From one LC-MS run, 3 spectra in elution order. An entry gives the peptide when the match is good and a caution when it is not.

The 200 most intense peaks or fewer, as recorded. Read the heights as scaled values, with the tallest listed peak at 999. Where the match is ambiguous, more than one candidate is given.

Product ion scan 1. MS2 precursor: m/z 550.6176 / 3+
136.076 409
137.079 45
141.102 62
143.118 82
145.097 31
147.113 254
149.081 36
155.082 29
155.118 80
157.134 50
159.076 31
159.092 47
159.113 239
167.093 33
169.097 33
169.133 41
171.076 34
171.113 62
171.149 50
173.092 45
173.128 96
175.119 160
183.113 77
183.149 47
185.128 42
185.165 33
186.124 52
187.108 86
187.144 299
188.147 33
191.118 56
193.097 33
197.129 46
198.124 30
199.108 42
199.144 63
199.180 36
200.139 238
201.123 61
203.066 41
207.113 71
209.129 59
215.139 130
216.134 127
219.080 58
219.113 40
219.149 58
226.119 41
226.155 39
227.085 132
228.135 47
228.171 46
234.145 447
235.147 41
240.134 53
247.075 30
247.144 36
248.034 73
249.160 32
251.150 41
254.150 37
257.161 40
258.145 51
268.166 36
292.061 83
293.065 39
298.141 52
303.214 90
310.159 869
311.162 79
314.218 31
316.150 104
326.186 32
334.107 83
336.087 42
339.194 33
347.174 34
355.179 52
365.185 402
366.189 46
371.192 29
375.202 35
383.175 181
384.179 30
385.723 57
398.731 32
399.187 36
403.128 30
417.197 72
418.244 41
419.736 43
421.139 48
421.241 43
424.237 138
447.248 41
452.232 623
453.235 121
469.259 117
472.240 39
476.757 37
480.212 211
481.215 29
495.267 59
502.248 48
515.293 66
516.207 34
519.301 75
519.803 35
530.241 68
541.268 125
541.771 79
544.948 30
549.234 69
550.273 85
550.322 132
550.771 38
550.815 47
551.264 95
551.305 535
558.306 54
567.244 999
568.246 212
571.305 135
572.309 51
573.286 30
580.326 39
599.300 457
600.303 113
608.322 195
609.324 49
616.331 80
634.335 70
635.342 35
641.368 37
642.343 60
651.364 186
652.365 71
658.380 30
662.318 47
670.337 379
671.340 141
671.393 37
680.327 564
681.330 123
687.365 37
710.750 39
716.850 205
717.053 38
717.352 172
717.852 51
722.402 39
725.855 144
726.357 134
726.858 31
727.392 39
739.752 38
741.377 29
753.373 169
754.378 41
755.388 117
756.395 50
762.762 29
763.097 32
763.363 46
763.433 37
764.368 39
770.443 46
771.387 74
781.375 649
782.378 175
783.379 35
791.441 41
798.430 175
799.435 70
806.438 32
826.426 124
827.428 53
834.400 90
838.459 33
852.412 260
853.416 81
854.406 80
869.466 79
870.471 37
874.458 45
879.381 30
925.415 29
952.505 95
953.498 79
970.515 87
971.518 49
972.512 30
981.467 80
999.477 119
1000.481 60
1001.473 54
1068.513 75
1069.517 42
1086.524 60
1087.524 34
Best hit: AKPK[Biotin]FATLSDMSK
Probability correct: 90%
Close rivals: none
Formula: C73H120N18O21S2
Bond coverage: 10 of 12
Source protein: GH01724p (p47, Q7K3Z3)
Position in protein: 103-115
Observed mass: 1648.831 Da
Fragment annotation:
* 145.10 = int. AT-CO
* 147.11 = y_1
* 155.08 = int. AT-H2O
* 173.09 = int. AT
* 173.13 = int. LS-CO
* 183.11 = b_2-NH3
* 187.14 = int. TL-CO
* 188.15 = int. TL-CO 13C
* 191.12 = int. FA-CO
* 197.13 = int. TL-H2O
* 200.14 = b_2
* 201.12 = int. LS
* 203.07 = int. SD
* 215.14 = int. TL
* 216.13 = y_2-H2O
* 219.08 = int. MS
* 219.11 = int. FA
* 226.16 = int. KP
* 234.15 = y_2
* 235.15 = y_2 13C
* 247.08 = int. DM
* 298.14 = int. LSD-H2O
* 316.15 = int. LSD
* 326.19 = b_4 2+
* 334.11 = int. SDM
* 347.17 = y_3-H2O
* 365.19 = y_3
* 366.19 = y_3 13C
* 417.20 = int. TLSD
* 421.14 = int. SDMS
* 424.24 = int. PK[Biotin]-CO
* 452.23 = int. PK[Biotin]
* 453.24 = int. PK[Biotin] 13C
* 476.76 = b_7-H2O 2+
* 480.21 = y_4
* 481.22 = y_4 13C
* 502.25 = int. K[Biotin]F
* 567.24 = y_5
* 568.25 = y_5 13C
* 573.29 = int. K[Biotin]FA
* 580.33 = int. KPK[Biotin]
* 599.30 = int. PK[Biotin]F
* 600.30 = int. PK[Biotin]F 13C
* 634.34 = b_4-NH3
* 635.34 = b_4-NH3 13C
* 651.36 = b_4
* 652.37 = b_4 13C
* 662.32 = y_6-H2O
* 670.34 = int. PK[Biotin]FA
* 671.34 = int. PK[Biotin]FA 13C
* 680.33 = y_6
* 681.33 = y_6 13C
* 716.85 = y_11-H2O 2+
* 717.35 = y_11-H2O 2+ 13C
* 717.85 = y_11-H2O 2+ 13C2
* 725.86 = y_11 2+
* 726.36 = y_11 2+ 13C
* 726.86 = y_11 2+ 13C2
* 727.39 = int. KPK[Biotin]F
* 763.36 = y_7-H2O
* 764.37 = y_7-H2O 13C
* 771.39 = int. PK[Biotin]FAT
* 781.38 = y_7
* 782.38 = y_7 13C
* 783.38 = y_7 13C2
* 798.43 = b_5
* 799.44 = b_5 13C
* 834.40 = y_8-H2O
* 852.41 = y_8
* 853.42 = y_8 13C
* 869.47 = b_6
* 870.47 = b_6 13C
* 952.51 = b_7-H2O
* 970.52 = b_7
* 971.52 = b_7 13C
* 972.51 = b_7 13C2
* 981.47 = y_9-H2O
* 999.48 = y_9
* 1000.48 = y_9 13C

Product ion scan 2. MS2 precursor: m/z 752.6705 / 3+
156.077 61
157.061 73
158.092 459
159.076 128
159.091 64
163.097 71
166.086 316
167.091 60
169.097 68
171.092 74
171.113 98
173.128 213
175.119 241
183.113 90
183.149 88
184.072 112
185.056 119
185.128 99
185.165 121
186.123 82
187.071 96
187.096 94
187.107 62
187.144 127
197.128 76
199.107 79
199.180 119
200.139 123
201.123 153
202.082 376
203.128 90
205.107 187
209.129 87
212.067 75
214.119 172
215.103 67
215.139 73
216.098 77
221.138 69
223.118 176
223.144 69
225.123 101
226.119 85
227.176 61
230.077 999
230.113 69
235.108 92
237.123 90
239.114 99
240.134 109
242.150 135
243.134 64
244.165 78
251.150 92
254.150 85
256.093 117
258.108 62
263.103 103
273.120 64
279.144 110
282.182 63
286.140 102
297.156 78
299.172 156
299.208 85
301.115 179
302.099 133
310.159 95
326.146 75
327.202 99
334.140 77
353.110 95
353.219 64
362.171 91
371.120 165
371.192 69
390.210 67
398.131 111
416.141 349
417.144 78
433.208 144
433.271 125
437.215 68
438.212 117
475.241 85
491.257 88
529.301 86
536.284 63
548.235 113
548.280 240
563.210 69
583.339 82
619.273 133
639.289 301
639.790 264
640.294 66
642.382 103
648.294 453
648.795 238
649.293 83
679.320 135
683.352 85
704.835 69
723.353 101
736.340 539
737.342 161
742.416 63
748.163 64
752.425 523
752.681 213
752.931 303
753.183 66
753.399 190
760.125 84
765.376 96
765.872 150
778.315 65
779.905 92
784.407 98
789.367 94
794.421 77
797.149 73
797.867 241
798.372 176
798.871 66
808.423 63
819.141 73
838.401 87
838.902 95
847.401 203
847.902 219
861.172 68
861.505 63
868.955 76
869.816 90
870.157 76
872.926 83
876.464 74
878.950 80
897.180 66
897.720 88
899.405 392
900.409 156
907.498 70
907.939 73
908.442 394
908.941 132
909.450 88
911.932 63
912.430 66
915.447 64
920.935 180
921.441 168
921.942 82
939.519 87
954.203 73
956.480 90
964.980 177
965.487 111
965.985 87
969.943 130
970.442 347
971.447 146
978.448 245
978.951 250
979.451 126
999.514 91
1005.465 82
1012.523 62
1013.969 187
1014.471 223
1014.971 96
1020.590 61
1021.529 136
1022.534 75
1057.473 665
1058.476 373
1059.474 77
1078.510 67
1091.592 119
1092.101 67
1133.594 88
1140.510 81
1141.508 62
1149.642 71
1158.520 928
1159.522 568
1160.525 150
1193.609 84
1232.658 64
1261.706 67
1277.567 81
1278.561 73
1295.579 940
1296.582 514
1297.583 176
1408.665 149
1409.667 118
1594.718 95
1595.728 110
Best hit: [Carbamidomethyl]-GDADFVDAIHTSAYGMGTSQR
Probability correct: 65%
Close rivals: GD[Carbamidomethyl]ADFVDAIHTSAYGMGTSQR (confidence 5%); none of these (confidence 30%)
Same sequence; the site is what is uncertain.
Observed mass: 2254.990 Da
Fragment annotation for the leading candidate:
* 158.09 = y_1-NH3
* 159.08 = int. SA
* 175.12 = y_1
* 185.13 = int. AI
* 187.07 = int. DA
* 187.10 = y_3-NH3 2+
* 187.11 = int. VD-CO
* 202.08 = a_2
* 212.07 = b_2-H2O
* 215.10 = int. VD
* 216.10 = int. SQ
* 230.08 = b_2
* 235.11 = int. AY
* 239.11 = int. HT
* 251.15 = int. IH
* 263.10 = int. DF
* 273.12 = a_3
* 286.14 = int. VDA
* 301.12 = b_3
* 302.10 = int. DAD
* 326.15 = int. HTS
* 334.14 = int. ADF
* 362.17 = int. DFV
* 390.21 = y_3
* 398.13 = b_4-H2O
* 416.14 = b_4
* 417.14 = b_4 13C
* 433.21 = int. ADFV
* 437.22 = int. DAIH
* 491.26 = y_4
* 548.28 = y_5
* 563.21 = b_5
* 639.29 = y_12-H2O 2+
* 639.79 = y_12-H2O 2+ 13C
* 640.29 = y_12-H2O 2+ 13C2
* 648.29 = y_12 2+
* 648.80 = y_12 2+ 13C
* 649.29 = y_12 2+ 13C2
* 679.32 = y_6
* 704.84 = y_13 2+
* 736.34 = y_7
* 737.34 = y_7 13C
* 797.87 = y_15 2+
* 798.37 = y_15 2+ 13C
* 798.87 = y_15 2+ 13C2
* 838.40 = y_16-H2O 2+
* 838.90 = y_16-H2O 2+ 13C
* 847.40 = y_16 2+
* 847.90 = y_16 2+ 13C
* 899.41 = y_8
* 900.41 = y_8 13C
* 911.93 = y_17-H2O 2+
* 912.43 = y_17-H2O 2+ 13C
* 920.94 = y_17 2+
* 921.44 = y_17 2+ 13C
* 921.94 = y_17 2+ 13C2
* 969.94 = y_18-NH3 2+
* 970.44 = y_9
* 971.45 = y_9 13C
* 978.45 = y_18 2+
* 978.95 = y_18 2+ 13C
* 979.45 = y_18 2+ 13C2
* 1013.97 = y_19 2+
* 1014.47 = y_19 2+ 13C
* 1014.97 = y_19 2+ 13C2
* 1057.47 = y_10
* 1058.48 = y_10 13C
* 1059.47 = y_10 13C2
* 1140.51 = y_11-H2O
* 1141.51 = y_11-H2O 13C
* 1158.52 = y_11
* 1159.52 = y_11 13C
* 1160.53 = y_11 13C2
* 1277.57 = y_12-H2O
* 1278.56 = y_12-H2O 13C
* 1295.58 = y_12
* 1296.58 = y_12 13C
* 1297.58 = y_12 13C2
* 1408.67 = y_13
* 1409.67 = y_13 13C
* 1594.72 = y_15
* 1595.73 = y_15 13C

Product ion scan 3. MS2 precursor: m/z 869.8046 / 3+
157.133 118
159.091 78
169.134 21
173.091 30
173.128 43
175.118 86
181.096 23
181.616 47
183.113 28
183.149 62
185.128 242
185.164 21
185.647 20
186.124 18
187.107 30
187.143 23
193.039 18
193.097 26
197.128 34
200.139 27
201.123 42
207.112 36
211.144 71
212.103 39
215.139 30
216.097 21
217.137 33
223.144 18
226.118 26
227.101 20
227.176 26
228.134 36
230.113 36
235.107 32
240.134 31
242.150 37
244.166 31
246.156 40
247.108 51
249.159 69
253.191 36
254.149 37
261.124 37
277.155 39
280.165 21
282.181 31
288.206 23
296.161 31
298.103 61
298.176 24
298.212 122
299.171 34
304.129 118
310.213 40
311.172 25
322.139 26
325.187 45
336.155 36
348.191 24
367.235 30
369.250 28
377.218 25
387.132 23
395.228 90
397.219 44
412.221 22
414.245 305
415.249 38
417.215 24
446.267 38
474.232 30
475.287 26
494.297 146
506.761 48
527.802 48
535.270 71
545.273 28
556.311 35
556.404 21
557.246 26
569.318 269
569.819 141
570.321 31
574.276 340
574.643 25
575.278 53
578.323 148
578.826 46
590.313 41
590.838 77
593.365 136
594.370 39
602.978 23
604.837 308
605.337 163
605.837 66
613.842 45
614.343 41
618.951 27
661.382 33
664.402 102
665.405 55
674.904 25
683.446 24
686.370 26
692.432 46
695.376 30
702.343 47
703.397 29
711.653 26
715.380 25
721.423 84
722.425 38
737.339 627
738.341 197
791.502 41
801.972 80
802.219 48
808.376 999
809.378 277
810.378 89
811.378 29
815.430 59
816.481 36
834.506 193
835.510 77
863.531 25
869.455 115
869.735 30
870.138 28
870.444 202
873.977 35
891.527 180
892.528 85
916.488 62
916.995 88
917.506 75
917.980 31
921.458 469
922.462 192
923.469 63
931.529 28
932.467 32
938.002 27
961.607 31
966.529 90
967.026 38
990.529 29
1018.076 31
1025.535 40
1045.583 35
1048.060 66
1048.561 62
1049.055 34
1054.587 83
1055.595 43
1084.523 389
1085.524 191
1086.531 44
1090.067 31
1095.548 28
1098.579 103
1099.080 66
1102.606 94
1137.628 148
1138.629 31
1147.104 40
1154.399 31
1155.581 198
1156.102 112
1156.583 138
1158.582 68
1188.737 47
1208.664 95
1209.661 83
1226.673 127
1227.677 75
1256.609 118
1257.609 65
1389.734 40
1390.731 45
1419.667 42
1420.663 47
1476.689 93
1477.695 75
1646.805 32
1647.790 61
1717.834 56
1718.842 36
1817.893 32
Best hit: ALIPPTVVVAGLGYTAYLAYC[Carbamidomethyl]PAAR
Probability correct: 99%
Close rivals: none
Formula: C122H191N29O32S
Bond coverage: 18 of 24
Source protein: CDGSH iron-sulfur domain protein (Cisd, Q9VAM6)
Position in protein: 38-62
Observed mass: 2606.392 Da
Cleavage: one end was not made by the enzyme
Fragment annotation:
* 157.13 = a_2
* 173.09 = int. TA
* 173.13 = int. TV-CO
* 175.12 = y_1
* 183.11 = int. TV-H2O
* 183.15 = int. IP-CO
* 185.13 = b_2
* 201.12 = int. TV
* 207.11 = int. AY-CO
* 211.14 = int. IP
* 227.18 = int. LI
* 228.13 = int. VAG
* 235.11 = int. AY
* 240.13 = int. PAA
* 242.15 = int. AGL
* 246.16 = y_2
* 249.16 = int. YL-CO
* 277.16 = int. YL
* 280.17 = int. PTV-H2O
* 296.16 = int. PPT
* 298.18 = int. PTV
* 298.21 = b_3
* 299.17 = int. AGLG
* 304.13 = int. GYT-H2O
* 322.14 = int. GYT
* 336.16 = int. YTA
* 348.19 = int. AYL
* 369.25 = int. VVVA
* 395.23 = int. PPTV
* 397.22 = y_4-NH3
* 414.25 = y_4
* 415.25 = y_4 13C
* 494.30 = int. PPTVV
* 557.25 = y_5-NH3
* 574.28 = y_5
* 575.28 = y_5 13C
* 593.37 = b_6
* 594.37 = b_6 13C
* 692.43 = b_7
* 737.34 = y_6
* 738.34 = y_6 13C
* 791.50 = b_8
* 808.38 = y_7
* 809.38 = y_7 13C
* 810.38 = y_7 13C2
* 811.38 = y_7 13C3
* 921.46 = y_8
* 922.46 = y_8 13C
* 923.47 = y_8 13C2
* 961.61 = b_10
* 1084.52 = y_9
* 1085.52 = y_9 13C
* 1086.53 = y_9 13C2
* 1188.74 = b_13
* 1256.61 = y_11
* 1257.61 = y_11 13C
* 1419.67 = y_12
* 1420.66 = y_12 13C
* 1476.69 = y_13
* 1477.70 = y_13 13C
* 1646.81 = y_15
* 1717.83 = y_16
* 1718.84 = y_16 13C

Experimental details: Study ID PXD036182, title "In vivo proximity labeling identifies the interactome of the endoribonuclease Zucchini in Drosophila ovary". Origin (species): Drosophila melanogaster. Ovaries lysed in SDS, acetone precipitated, urea denatured, reduced, alkylated, trypsin digested; biotinylated peptides enriched on streptavidin beads and eluted with acetonitrile/TFA; label-free LC-MS/MS on Orbitrap Eclipse. Cleavage enzyme: trypsin. The mass spectrometer used was Orbitrap Eclipse, with HCD as the fragmentation method.